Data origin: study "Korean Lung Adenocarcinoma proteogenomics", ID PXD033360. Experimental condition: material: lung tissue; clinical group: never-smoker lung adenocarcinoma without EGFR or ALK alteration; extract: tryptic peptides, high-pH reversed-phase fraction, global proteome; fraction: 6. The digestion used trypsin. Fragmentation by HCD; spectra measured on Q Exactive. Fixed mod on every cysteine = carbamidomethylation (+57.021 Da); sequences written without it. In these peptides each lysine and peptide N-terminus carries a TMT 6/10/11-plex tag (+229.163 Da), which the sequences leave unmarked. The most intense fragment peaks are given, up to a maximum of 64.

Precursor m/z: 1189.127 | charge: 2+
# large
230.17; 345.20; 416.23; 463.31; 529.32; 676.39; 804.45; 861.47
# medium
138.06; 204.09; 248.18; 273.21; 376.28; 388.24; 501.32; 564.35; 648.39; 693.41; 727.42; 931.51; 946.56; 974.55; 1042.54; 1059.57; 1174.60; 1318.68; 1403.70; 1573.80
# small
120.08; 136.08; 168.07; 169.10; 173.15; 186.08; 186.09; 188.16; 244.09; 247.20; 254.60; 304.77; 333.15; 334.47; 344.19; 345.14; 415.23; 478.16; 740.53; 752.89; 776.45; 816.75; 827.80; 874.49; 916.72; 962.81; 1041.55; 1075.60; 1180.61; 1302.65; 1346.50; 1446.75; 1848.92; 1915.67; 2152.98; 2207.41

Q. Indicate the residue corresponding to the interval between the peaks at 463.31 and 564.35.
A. The difference is 101.04, which corresponds to threonine (T), residue mass 101.05.

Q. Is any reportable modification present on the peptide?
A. Nope.

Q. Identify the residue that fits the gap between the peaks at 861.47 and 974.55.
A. Taking the difference yields 113.08, in agreement with leucine or isoleucine (L/I), residue mass 113.08.

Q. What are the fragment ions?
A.
  120.08 immonium F
  136.08 immonium Y
  186.09 internal QG
  230.17 whole tag
  244.09 internal QD
  333.15 internal FQG
  345.14 internal TQD
  345.20 b1
  376.28 y1
  388.24 a2
  416.23 b2
  463.31 y2
  501.32 a3
  529.32 b3
  564.35 y3
  648.39 a4
  676.39 b4
  727.42 y4
  776.45 a5
  804.45 b5
  861.47 b6
  874.49 y5
  931.51 y6
  946.56 a7
  974.55 b7
  1041.55 y7-H2O
  1042.54 y7-NH3
  1059.57 y7
  1075.60 b8
  1174.60 y8
  1180.61 p-NH3²⁺
  1302.65 y9
  1318.68 b10
  1403.70 y10
  1446.75 b11
  1573.80 y12
  1848.92 y14

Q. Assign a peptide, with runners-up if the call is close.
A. DAIFQGLTQDQGFYTSK
How sure: 99%
Other contenders: none in contention

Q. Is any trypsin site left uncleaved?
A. Missed sites: 0.

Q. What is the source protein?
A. Dihydropyrimidine dehydrogenase [NADP(+)] (DPYD, Q12882), residues 291 to 307.

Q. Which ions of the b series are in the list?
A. b1, b2, b3, b4, b5, b6, b7, b8, b10 and b11.

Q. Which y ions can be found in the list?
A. y1, y2, y3, y4, y5, y6, y7, y8, y9, y10, y12 and y14.